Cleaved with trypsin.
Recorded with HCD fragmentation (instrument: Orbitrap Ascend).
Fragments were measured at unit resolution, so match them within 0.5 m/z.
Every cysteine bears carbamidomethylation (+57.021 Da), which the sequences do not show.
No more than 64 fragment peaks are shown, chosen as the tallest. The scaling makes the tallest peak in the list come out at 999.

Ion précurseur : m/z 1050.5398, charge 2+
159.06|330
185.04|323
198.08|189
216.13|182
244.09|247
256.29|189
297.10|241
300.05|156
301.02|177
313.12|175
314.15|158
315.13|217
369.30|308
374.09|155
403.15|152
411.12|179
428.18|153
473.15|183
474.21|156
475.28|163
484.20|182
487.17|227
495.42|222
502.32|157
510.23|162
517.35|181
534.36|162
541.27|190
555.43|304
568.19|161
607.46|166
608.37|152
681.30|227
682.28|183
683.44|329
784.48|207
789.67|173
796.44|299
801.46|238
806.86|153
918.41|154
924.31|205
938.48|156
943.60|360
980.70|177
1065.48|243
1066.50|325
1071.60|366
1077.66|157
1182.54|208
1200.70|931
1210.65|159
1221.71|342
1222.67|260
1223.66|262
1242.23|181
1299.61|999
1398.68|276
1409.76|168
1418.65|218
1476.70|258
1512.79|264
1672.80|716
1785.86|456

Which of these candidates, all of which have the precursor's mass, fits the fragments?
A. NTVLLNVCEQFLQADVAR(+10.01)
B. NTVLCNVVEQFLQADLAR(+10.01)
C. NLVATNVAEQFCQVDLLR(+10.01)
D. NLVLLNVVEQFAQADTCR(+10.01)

(B)
Totals of matched b and y ions: 8 for A, 19 for B, 3 for C and 1 for D.

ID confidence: very high, 99%
Assigned peaks:
1299.61 y11+
1200.70 y10+
1672.80 y14+
1785.86 y15+
1071.60 y9+
943.60 y8+
683.44 y6+
185.04 y1+
369.30 y3+
555.43 y5+
796.44 y7+
1398.68 y12+
1512.79 y13+
297.10 b3-H2O+
801.46 b7+
315.13 b3+
1182.54 y10-H2O+
784.48 b7-NH3+
256.29 y2+
198.08 b2-H2O+
216.13 b2+
484.20 y4+
411.12 b4-NH3+
428.18 b4+